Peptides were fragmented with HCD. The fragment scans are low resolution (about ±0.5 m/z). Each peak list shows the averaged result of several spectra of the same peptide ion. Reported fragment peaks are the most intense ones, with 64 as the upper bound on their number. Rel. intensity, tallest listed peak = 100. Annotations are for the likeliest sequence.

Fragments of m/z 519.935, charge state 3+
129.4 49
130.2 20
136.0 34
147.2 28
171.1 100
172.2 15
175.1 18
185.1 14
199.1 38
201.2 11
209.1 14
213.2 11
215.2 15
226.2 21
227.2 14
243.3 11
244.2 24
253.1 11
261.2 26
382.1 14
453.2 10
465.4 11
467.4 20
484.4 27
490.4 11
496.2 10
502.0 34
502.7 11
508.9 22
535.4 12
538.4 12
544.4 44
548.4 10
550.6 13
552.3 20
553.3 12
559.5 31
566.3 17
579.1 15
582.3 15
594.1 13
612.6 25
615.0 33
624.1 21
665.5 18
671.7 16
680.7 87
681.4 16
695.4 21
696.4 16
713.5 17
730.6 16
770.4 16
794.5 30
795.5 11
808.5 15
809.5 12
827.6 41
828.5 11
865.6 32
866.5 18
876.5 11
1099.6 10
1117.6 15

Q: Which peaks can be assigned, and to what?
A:
147.2,y1
261.2,y2
465.4,y4
552.3,y5
665.5,y6
794.5,y7
865.6,y8
502.0,y9²⁺
1117.6,y10
559.5,y10²⁺
624.1,y11²⁺
680.7,y12²⁺
199.1,b2
243.3,y2-H2O
244.2,y2-NH3
535.4,y5-NH3
615.0,y11-H2O²⁺
171.1,a2
538.4,b5-H2O or b10-H2O²⁺
795.5,y7 iso1
866.5,y8 iso1

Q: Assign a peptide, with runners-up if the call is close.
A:
1. VVIEDHAELSGFNK	99%

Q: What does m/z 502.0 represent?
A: The ion y9²⁺ gives the peak at m/z 502.0; it corresponds to the last 9 residues (HAELSGFNK), charge 2+.

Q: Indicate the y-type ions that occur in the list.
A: y1, y2, y4, y5, y6, y7, y8, y9, y10, y11 and y12.

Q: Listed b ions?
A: b2.

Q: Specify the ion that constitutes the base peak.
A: m/z 171.1 is a2: the first 2 residues (VV), charge 1+, minus CO.